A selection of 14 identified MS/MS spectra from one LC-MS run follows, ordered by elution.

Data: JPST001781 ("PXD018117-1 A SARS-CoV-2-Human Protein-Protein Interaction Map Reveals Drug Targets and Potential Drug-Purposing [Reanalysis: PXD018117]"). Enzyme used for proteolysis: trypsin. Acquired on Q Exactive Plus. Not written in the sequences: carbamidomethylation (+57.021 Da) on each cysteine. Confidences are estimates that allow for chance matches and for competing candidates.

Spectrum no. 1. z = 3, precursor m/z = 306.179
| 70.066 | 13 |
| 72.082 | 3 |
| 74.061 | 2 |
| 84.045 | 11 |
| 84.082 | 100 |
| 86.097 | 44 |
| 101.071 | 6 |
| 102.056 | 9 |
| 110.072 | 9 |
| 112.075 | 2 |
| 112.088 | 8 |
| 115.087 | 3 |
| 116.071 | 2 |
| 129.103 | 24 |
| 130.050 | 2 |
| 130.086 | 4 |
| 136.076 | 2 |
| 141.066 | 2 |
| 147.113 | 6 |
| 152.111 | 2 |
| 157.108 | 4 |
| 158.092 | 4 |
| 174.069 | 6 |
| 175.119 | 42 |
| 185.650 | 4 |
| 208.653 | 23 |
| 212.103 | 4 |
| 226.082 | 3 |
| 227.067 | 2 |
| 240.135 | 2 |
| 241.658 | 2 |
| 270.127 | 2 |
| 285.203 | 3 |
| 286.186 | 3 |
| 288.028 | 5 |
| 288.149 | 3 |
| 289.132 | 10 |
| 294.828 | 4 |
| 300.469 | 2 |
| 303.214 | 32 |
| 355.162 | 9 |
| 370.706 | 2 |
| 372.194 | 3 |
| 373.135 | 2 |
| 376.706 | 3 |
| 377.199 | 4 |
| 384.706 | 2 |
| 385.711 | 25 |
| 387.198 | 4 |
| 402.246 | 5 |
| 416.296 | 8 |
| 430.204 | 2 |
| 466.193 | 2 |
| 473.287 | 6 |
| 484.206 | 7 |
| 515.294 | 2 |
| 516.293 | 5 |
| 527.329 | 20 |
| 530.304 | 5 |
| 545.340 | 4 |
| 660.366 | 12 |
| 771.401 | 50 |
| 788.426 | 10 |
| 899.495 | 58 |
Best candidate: KQDELKR [99%]
Modifications: none | Theoretical neutral mass: 915.5138 Da | Share of listed intensity explained: 66%
Fragment ions:
- 84.082: imm(K-NH3)
- 771.401: y6-NH3
- 86.097: imm(L/I)
- 175.119: y1
- 303.214: y2
- 385.711: y6-H2O²⁺
- 208.653: y3²⁺
- 527.329: y4-H2O
- 660.366: y5
- 84.045: imm(E-H2O)
- 788.426: y6
- 355.162: b3-NH3
- 102.056: imm(E)
- 416.296: y3
- 112.088: imm(R-NH3)
- 484.206: b4-NH3
- 101.071: imm(Q)
- 545.340: y4
- 158.092: y1-NH3
- 157.108: y1-H2O
- 285.203: y2-H2O
- 286.186: y2-NH3
- 152.111: y2²⁺
- 373.135: int(QDE)
- 240.135: b2-NH3

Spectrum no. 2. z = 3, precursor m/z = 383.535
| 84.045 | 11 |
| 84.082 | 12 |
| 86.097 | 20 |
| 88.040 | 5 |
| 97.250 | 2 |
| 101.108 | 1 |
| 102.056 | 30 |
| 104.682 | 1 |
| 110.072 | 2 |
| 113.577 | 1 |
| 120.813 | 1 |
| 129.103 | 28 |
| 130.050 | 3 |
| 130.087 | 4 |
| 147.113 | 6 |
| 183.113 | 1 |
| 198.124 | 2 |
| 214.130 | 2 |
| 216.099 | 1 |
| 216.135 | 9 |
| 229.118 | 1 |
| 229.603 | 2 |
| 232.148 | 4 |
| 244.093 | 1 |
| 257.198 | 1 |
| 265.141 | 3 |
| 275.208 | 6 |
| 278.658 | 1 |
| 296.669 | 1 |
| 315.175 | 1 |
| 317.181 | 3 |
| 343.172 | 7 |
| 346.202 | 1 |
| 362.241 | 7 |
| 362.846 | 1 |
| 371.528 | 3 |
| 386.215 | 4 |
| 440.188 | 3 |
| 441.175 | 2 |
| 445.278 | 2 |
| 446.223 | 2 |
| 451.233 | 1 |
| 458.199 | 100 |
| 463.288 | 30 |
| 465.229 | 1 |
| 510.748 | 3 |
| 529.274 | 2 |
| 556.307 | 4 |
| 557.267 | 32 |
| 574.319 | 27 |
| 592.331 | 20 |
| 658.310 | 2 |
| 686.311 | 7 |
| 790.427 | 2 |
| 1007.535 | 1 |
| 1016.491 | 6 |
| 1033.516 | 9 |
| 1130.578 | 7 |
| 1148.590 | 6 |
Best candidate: RGEDVETSKK [99%]
Modifications: none | Theoretical neutral mass: 1147.5833 Da | Share of listed intensity explained: 82%
Fragment ions:
- 458.199: b4
- 557.267: b5
- 102.056: imm(E)
- 463.288: y4
- 129.103: y1-H2O
- 574.319: y5-H2O
- 592.331: y5
- 84.082: imm(K-NH3)
- 84.045: imm(E-H2O)
- 216.135: int(SK)
- 686.311: b6
- 362.241: y3
- 343.172: b3
- 275.208: y2
- 1148.590: precursor
- 147.113: y1
- 88.040: imm(D)
- 130.087: y1-NH3
- 232.148: y4²⁺
- 440.188: b4-H2O
- 317.181: int(TSK)
- 446.223: int(ETSK)
- 445.278: y4-H2O
- 214.130: b2
- 229.603: b4²⁺
- 198.124: int(SK-H2O)
- 529.274: a5
- 441.175: b4-NH3
- 346.202: y6²⁺
- 296.669: y5²⁺
- 257.198: y2-H2O
- 315.175: a3
- 229.118: int(VE)
- 101.108: imm(K)

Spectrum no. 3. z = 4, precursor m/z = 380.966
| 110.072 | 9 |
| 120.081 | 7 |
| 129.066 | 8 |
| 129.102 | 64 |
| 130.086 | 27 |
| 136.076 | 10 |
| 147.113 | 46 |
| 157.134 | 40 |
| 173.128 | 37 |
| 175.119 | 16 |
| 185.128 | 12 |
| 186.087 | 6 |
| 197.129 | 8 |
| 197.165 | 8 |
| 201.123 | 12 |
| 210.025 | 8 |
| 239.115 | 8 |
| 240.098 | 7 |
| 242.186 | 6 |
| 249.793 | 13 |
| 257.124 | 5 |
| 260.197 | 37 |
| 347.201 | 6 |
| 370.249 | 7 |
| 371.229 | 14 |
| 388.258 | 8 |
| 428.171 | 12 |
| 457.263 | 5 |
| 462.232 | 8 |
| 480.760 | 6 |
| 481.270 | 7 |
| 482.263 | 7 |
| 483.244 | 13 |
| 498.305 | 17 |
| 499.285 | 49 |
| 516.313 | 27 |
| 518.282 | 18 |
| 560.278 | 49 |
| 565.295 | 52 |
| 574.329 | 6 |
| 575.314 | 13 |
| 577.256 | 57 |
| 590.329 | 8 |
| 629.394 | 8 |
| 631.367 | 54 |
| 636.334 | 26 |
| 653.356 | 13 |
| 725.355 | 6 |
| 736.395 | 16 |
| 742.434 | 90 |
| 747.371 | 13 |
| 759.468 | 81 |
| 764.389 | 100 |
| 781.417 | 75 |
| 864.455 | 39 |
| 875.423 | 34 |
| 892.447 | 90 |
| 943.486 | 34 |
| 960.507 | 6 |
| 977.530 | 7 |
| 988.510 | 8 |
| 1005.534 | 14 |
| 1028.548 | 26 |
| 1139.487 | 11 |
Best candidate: RRHDAQQLQQLK [99%]
Modifications: none | Theoretical neutral mass: 1519.8332 Da | Share of listed intensity explained: 45%
Fragment ions:
- 764.389: b6
- 892.447: b7
- 129.102: y1-H2O
- 565.295: b4
- 499.285: y4-NH3
- 147.113: y1
- 864.455: a7
- 260.197: y2
- 875.423: b7-NH3
- 516.313: y4
- 130.086: y1-NH3
- 636.334: b5
- 498.305: y4-H2O
- 736.395: a6
- 371.229: y3-NH3
- 1005.534: b8
- 110.072: imm(H)
- 988.510: b8-NH3
- 629.394: y5
- 388.258: y3
- 242.186: y2-H2O

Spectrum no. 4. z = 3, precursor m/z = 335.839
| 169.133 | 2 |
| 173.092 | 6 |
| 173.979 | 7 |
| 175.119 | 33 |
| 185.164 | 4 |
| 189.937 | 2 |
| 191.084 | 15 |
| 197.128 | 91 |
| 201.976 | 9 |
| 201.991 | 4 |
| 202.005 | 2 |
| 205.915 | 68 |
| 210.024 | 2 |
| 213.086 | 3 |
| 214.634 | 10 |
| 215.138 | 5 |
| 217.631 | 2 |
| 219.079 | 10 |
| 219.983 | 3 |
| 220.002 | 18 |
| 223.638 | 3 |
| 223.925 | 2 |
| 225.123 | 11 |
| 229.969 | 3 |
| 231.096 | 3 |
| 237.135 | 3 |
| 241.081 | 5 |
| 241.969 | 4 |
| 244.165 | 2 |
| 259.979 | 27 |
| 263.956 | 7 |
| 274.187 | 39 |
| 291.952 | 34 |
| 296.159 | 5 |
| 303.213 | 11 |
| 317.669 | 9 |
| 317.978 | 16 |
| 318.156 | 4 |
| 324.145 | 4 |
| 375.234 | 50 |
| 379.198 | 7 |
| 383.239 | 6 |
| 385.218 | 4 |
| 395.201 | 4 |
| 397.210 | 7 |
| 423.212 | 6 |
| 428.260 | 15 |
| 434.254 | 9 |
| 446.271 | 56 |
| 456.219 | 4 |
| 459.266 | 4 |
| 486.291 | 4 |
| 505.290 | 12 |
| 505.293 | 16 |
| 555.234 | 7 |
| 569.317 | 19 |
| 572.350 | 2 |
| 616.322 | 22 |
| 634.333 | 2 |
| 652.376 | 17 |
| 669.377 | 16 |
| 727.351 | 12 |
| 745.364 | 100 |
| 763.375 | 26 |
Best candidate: EIEEAMKR [99%]
Modifications: none | Theoretical neutral mass: 1004.4961 Da | Share of listed intensity explained: 27%
Fragment ions:
- 745.364: y6-H2O
- 175.119: y1
- 763.375: y6
- 616.322: y5-H2O
- 505.290: y4
- 225.123: b2-H2O
- 303.213: y2
- 317.669: y5²⁺
- 434.254: y3
- 215.138: a2
- 634.333: y5
- 217.631: y3²⁺

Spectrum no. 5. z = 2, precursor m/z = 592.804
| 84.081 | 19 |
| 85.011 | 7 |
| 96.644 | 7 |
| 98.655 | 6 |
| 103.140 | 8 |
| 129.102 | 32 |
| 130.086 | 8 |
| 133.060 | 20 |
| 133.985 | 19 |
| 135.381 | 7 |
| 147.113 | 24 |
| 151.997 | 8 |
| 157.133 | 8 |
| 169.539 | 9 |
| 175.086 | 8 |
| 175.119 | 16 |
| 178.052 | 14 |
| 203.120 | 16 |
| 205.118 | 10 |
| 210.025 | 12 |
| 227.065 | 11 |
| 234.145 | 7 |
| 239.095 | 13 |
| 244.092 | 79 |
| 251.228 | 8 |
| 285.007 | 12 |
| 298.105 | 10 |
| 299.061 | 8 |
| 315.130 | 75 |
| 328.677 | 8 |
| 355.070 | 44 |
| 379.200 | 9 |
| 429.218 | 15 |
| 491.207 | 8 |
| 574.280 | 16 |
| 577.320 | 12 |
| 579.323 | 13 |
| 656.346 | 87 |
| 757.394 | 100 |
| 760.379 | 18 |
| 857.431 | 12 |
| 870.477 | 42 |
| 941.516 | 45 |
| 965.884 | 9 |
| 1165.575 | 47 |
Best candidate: DQAITPQQQR [99%]
Modifications: none | Theoretical neutral mass: 1183.5945 Da | Share of listed intensity explained: 50%
Fragment ions:
- 757.394: y6
- 656.346: y5
- 244.092: b2
- 315.130: b3
- 941.516: y8
- 870.477: y7
- 175.119: y1
- 227.065: b2-NH3
- 298.105: b3-NH3
- 379.200: y6²⁺
- 328.677: y5²⁺

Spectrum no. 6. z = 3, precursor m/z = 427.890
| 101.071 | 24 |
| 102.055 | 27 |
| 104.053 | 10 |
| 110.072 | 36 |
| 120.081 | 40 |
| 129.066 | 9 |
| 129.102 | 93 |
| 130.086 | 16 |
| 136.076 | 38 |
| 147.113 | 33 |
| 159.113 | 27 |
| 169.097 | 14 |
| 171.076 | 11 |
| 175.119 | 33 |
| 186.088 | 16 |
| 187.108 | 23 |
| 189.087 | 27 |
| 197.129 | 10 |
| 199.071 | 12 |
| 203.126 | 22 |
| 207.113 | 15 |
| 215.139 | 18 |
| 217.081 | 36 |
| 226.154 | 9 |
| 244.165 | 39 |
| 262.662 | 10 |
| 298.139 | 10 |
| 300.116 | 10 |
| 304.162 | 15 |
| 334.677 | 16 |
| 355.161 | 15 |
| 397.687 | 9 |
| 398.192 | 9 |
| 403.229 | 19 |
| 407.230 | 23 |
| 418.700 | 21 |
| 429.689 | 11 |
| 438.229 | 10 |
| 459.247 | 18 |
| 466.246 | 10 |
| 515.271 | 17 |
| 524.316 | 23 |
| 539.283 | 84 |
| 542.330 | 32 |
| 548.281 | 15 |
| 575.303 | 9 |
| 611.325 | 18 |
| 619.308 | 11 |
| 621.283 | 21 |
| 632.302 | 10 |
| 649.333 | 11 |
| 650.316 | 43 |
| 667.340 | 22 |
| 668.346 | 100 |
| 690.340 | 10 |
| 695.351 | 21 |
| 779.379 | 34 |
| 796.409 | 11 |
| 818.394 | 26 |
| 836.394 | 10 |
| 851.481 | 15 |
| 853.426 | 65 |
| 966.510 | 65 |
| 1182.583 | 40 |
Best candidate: VSELGQGAHVER [99%]
Modifications: none | Theoretical neutral mass: 1280.6473 Da | Share of listed intensity explained: 46%
Fragment ions:
- 668.346: y6
- 853.426: y8
- 966.510: y9
- 1182.583: y11
- 217.081: int(SE)
- 110.072: imm(H)
- 779.379: y7-NH3
- 175.119: y1
- 102.055: imm(E)
- 189.087: int(SE-CO)
- 159.113: a2
- 101.071: imm(Q)
- 187.108: b2
- 418.700: y8-NH3²⁺
- 403.229: y3
- 611.325: y5
- 334.677: y6²⁺
- 186.088: int(GQ)
- 548.281: y10²⁺
- 304.162: y2
- 169.097: b2-H2O
- 199.071: int(SE-H2O)
- 796.409: y7
- 298.139: b3-H2O
- 836.394: y8-NH3
- 129.066: int(GA)

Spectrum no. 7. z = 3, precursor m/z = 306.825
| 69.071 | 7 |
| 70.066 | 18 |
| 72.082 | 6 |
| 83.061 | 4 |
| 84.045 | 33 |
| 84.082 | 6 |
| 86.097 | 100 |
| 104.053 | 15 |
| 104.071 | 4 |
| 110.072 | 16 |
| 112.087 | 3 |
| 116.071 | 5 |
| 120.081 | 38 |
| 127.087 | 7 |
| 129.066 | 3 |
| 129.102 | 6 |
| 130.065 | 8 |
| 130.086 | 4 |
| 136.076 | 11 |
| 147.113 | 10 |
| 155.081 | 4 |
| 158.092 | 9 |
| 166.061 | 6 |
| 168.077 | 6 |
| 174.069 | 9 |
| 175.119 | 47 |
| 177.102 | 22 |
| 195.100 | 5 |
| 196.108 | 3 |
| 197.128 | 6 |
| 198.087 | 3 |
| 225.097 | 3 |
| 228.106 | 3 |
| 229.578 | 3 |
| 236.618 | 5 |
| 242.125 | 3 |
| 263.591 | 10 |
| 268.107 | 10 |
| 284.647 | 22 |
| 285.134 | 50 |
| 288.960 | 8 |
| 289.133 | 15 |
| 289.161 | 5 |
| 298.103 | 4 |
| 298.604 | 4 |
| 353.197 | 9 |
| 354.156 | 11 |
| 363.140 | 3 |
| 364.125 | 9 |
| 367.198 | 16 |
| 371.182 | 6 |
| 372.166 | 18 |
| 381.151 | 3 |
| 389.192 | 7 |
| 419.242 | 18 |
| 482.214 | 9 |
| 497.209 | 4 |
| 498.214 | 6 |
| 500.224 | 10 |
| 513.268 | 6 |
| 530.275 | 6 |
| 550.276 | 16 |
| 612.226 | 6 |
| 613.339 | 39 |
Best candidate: FHSQLMR [90%]
Modifications: none | Theoretical neutral mass: 917.4542 Da | Share of listed intensity explained: 52%
Fragment ions:
- 86.097: imm(L/I)
- 285.134: b2
- 175.119: y1
- 120.081: imm(F)
- 84.045: imm(Q-NH3)
- 419.242: y3
- 372.166: b3
- 110.072: imm(H)
- 289.133: y2-NH3
- 104.053: imm(M)
- 354.156: b3-H2O
- 500.224: b4
- 158.092: y1-NH3
- 482.214: b4-H2O
- 530.275: y4-NH3
- 112.087: imm(R-NH3)
- 225.097: int(HS)

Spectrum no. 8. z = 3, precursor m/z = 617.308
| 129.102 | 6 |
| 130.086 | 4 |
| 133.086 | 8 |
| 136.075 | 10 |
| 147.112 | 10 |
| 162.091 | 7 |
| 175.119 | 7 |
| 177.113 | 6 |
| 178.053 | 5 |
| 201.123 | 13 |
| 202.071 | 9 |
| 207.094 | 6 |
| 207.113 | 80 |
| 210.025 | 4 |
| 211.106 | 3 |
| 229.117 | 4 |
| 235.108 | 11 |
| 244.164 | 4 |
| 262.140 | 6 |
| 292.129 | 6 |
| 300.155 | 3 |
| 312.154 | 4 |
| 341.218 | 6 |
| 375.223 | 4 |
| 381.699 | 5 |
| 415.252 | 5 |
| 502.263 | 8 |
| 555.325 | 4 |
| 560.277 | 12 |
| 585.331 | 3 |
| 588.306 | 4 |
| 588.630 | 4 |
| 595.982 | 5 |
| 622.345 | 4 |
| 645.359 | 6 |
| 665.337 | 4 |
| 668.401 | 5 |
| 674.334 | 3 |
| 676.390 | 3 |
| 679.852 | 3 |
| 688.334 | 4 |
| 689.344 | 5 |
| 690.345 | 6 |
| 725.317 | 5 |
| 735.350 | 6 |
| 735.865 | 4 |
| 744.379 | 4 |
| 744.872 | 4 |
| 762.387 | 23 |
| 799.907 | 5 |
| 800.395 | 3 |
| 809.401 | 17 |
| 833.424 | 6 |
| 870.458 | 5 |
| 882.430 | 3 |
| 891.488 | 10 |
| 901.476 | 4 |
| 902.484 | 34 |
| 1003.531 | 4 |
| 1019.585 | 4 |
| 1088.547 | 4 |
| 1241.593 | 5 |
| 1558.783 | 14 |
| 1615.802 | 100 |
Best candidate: SFGAEDSHKFVNGVLDK [99%]
Modifications: none | Theoretical neutral mass: 1848.9006 Da | Share of listed intensity explained: 50%
Fragment ions:
- 1615.802: y15
- 207.113: a2
- 1558.783: y14
- 201.123: int(LD-CO)
- 235.108: b2
- 147.112: y1
- 891.488: y8
- 262.140: y2
- 292.129: b3
- 645.359: y6
- 129.102: y1-H2O
- 130.086: y1-NH3
- 735.865: y13-NH3²⁺
- 229.117: int(LD)
- 1019.585: y9
- 375.223: y3
- 622.345: y11²⁺
- 744.379: y13²⁺
- 679.852: y12²⁺

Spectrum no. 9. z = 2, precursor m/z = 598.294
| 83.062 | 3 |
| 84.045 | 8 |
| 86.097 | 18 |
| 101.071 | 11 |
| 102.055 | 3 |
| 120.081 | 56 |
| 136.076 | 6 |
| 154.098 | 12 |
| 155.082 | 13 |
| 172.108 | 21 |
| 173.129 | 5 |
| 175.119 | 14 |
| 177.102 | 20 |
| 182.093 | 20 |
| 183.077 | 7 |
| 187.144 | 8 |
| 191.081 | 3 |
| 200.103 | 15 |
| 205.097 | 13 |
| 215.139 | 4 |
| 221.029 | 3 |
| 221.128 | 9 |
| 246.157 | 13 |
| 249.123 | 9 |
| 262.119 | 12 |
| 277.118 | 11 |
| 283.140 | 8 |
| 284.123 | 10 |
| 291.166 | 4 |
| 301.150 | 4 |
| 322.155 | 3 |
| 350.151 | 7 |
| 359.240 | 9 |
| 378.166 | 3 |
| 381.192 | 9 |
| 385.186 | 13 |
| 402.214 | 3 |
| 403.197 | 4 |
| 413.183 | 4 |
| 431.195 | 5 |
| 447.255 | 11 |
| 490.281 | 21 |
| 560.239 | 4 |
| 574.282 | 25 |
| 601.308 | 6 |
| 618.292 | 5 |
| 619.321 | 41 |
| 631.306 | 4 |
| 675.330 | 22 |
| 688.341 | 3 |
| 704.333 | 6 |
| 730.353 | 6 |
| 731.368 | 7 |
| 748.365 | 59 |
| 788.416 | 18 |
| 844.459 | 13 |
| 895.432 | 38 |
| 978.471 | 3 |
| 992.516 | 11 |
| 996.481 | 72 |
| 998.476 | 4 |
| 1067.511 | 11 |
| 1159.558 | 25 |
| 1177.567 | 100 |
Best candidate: QATFEEMIAR [99%]
Modifications: none | Theoretical neutral mass: 1194.5703 Da | Share of listed intensity explained: 56%
Fragment ions:
- 996.481: y8
- 748.365: y6
- 120.081: imm(F)
- 619.321: y5
- 895.432: y7
- 172.108: a2
- 490.281: y4
- 182.093: b2-H2O
- 86.097: imm(L/I)
- 200.103: b2
- 175.119: y1
- 246.157: y2
- 277.118: int(FE)
- 1067.511: y9
- 101.071: a1
- 284.123: b3-NH3
- 221.128: int(TF-CO)
- 249.123: int(TF)
- 359.240: y3
- 283.140: b3-H2O
- 84.045: imm(E-H2O)
- 183.077: b2-NH3
- 730.353: y6-H2O
- 601.308: y5-H2O
- 431.195: b4-NH3
- 301.150: b3
- 560.239: b5-NH3
- 978.471: y8-H2O
- 378.166: int(TFE)
- 102.055: imm(E)
Another precursor seems to contribute: GFGFITPADGSK (2+), giving b2 205.097, b3 262.119, y3 291.166, y6 574.282, y7 675.330, y8 788.416

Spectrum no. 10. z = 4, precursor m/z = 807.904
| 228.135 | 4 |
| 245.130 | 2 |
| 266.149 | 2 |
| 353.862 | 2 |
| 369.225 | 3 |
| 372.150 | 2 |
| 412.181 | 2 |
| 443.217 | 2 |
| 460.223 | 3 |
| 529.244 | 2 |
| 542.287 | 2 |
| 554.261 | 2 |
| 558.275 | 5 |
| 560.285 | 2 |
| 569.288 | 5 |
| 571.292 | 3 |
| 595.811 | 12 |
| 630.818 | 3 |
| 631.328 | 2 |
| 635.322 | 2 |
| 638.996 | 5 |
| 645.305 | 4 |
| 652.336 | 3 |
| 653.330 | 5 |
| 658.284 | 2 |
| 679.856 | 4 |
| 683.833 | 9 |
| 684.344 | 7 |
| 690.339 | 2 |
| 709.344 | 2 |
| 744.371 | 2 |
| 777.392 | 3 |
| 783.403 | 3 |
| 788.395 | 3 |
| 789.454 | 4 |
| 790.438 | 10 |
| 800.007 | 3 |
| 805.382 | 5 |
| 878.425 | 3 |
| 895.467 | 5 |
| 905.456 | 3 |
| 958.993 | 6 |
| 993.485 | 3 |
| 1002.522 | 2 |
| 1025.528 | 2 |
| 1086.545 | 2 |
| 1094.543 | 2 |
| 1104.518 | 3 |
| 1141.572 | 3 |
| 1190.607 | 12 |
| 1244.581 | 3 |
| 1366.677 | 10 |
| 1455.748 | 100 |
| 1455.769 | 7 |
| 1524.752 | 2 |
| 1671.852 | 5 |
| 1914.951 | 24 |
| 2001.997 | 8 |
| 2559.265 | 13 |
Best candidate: VGGTNLGAPGAFGQSPFSQPPAPPHQNTFPPR [90%]
Modifications: none | Theoretical neutral mass: 3227.5901 Da | Share of listed intensity explained: 61%
Fragment ions:
- 1455.748: y13
- 1914.951: y17
- 2559.265: y24
- 595.811: y10²⁺
- 1190.607: y10
- 2001.997: y18
- 895.467: b11
- 653.330: b8-NH3
- 638.996: y17³⁺
- 679.856: y12²⁺
- 228.135: int(NL)
- 460.223: int(QSPF)
- 652.336: b8-H2O
- 369.225: y3
- 878.425: b11-NH3
- 783.403: y14-H2O²⁺
- 631.328: y11²⁺
- 266.149: int(PPA)
- 412.181: b5-NH3
- 542.287: b6
- 245.130: int(PF)

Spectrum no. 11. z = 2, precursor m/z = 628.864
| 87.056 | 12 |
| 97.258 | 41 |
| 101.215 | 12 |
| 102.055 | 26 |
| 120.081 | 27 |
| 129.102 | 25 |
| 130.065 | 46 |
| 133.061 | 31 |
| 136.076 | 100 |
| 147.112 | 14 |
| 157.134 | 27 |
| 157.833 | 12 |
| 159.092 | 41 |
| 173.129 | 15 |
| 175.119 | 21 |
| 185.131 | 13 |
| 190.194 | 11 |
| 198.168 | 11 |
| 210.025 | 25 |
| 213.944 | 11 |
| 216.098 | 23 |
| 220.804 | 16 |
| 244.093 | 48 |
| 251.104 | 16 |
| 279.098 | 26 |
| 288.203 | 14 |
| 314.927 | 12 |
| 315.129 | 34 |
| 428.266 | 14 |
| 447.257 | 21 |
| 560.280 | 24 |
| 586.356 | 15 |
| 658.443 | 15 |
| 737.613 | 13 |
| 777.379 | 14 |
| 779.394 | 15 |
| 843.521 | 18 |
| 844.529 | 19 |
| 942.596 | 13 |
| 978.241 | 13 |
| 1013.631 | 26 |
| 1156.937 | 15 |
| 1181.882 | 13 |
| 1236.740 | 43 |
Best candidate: NEAVNAIIATLK [90%]
Modifications: none | Theoretical neutral mass: 1255.7136 Da | Share of listed intensity explained: 27%
Fragment ions:
- 244.093: b2
- 315.129: b3
- 102.055: imm(E)
- 1013.631: y10
- 129.102: y1-H2O
- 216.098: a2
- 844.529: y8 13C
- 843.521: y8
- 658.443: y6
- 147.112: y1
- 942.596: y9
- 87.056: a1

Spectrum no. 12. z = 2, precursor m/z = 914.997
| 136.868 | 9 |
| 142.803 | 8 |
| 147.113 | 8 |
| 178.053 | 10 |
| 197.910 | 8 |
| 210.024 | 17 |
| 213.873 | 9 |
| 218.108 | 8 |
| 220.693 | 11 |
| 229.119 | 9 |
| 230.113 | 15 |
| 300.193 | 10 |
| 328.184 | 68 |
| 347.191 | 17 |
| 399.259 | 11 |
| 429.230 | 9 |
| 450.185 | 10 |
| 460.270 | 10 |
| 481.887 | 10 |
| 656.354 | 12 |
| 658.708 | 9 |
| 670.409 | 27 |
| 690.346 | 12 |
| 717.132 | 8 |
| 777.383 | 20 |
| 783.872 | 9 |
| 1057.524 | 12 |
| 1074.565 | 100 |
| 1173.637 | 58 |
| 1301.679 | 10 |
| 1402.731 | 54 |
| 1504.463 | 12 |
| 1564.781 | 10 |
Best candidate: LDVVTQVCPFPLIEAK [99%]
Modifications: only the fixed ones | Theoretical neutral mass: 1827.9805 Da | Share of listed intensity explained: 67%
Fragment ions:
- 1074.565: y9
- 328.184: b3
- 1173.637: y10
- 1402.731: y12
- 670.409: y6
- 347.191: y3
- 230.113: int(TQ)
- 1057.524: y9-NH3
- 656.354: b6
- 460.270: y4
- 1301.679: y11
- 300.193: a3
- 229.119: b2
- 147.113: y1

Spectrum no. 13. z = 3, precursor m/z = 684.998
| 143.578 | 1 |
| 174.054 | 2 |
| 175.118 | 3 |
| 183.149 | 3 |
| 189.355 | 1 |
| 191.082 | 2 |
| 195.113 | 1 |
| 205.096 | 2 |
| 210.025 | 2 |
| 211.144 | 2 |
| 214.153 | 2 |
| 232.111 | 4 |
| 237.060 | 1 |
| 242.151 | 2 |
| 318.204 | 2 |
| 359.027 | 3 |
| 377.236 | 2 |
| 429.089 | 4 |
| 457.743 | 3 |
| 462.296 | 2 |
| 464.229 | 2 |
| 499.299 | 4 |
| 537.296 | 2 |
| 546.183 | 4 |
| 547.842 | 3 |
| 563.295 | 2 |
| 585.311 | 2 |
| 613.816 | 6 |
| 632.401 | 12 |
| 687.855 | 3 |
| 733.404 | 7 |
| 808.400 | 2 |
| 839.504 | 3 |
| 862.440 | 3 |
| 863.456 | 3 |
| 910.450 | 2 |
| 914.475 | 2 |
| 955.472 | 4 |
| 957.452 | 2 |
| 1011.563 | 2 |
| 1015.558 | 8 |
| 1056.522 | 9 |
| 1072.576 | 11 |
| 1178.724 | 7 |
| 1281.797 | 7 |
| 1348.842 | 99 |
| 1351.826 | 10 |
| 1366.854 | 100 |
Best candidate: CVDTSM[Oxidation]GLTPLEGLVMGTR [90%]
Modifications: oxidation on M6 | Theoretical neutral mass: 2051.9690 Da | Share of listed intensity explained: 9%
Fragment ions:
- 1072.576: y10
- 733.404: y7
- 232.111: a2
- 862.440: y8
- 175.118: y1
- 464.229: y4
- 563.295: y5

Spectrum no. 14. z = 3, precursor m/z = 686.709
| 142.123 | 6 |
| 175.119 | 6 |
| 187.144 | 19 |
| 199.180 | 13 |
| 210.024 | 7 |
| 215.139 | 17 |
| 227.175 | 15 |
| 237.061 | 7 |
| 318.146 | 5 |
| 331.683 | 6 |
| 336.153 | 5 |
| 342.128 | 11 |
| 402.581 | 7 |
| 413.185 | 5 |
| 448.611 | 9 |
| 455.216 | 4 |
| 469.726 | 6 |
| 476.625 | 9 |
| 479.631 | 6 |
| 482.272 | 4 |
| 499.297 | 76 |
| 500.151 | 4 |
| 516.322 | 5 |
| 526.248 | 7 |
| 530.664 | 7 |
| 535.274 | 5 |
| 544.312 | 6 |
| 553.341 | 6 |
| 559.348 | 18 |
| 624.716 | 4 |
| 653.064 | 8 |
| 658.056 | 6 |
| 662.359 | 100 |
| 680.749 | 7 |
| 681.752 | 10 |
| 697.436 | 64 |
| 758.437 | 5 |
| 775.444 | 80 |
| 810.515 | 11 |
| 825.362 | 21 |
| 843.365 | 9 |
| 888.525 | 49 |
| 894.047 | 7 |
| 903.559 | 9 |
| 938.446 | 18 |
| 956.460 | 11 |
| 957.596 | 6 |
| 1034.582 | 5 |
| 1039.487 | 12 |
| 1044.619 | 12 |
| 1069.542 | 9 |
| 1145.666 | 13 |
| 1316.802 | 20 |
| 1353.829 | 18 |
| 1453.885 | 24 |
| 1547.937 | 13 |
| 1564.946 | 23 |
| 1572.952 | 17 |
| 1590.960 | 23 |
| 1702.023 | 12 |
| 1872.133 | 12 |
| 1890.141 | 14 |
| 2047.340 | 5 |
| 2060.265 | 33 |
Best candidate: ITPEDLASETLLIYPVQR [90%]
Modifications: none | Theoretical neutral mass: 2057.1045 Da | Share of listed intensity explained: 45%
Fragment ions:
- 662.359: y5
- 775.444: y6
- 499.297: y4
- 888.525: y7
- 187.144: a2
- 938.446: b9-H2O
- 215.139: b2
- 227.175: int(LL)
- 199.180: int(LL-CO)
- 1039.487: b10-H2O
- 342.128: int(PED)
- 956.460: b9
- 526.248: int(PEDLA)
- 175.119: y1
- 331.683: y5²⁺
- 482.272: y4-NH3